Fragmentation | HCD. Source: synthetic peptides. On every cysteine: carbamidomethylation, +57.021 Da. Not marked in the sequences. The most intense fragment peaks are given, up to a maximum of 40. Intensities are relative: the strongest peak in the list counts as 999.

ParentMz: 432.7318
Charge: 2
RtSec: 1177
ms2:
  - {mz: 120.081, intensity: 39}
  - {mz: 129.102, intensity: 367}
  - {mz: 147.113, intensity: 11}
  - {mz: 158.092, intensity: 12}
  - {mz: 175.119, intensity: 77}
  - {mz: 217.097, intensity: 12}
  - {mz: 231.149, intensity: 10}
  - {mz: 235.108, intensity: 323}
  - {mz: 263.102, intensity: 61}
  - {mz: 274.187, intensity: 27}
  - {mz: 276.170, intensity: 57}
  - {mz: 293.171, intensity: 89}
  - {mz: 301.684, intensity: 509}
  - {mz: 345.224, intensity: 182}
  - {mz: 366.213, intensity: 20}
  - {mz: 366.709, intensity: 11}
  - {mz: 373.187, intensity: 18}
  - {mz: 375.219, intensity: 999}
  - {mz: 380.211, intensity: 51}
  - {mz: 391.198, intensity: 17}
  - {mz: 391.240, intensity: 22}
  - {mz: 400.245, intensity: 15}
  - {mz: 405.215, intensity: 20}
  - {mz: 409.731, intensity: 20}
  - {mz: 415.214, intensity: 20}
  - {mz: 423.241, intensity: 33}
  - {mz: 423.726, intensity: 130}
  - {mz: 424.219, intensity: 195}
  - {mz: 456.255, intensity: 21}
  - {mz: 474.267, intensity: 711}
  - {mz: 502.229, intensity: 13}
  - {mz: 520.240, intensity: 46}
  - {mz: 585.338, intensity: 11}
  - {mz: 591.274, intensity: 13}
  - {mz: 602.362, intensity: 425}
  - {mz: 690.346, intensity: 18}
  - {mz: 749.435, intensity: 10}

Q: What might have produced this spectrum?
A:
1) DFKEAVR, probability 99%

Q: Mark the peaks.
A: 120.081 -> imm(F); 158.092 -> y1-NH3; 175.119 -> y1; 235.108 -> a2; 263.102 -> b2; 274.187 -> y2; 276.170 -> int. FK; 293.171 -> y5-NH3(2+); 301.684 -> y5(2+); 345.224 -> y3; 366.213 -> y6-H2O(2+); 366.709 -> y6-NH3(2+); 373.187 -> b3-H2O; 375.219 -> y6(2+); 391.198 -> b3; 405.215 -> int. FKE; 423.726 -> precursor-H2O(2+); 424.219 -> precursor-NH3(2+); 456.255 -> y4-H2O; 474.267 -> y4; 502.229 -> b4-H2O; 520.240 -> b4; 585.338 -> y5-NH3; 591.274 -> b5; 602.362 -> y5; 690.346 -> b6; 749.435 -> y6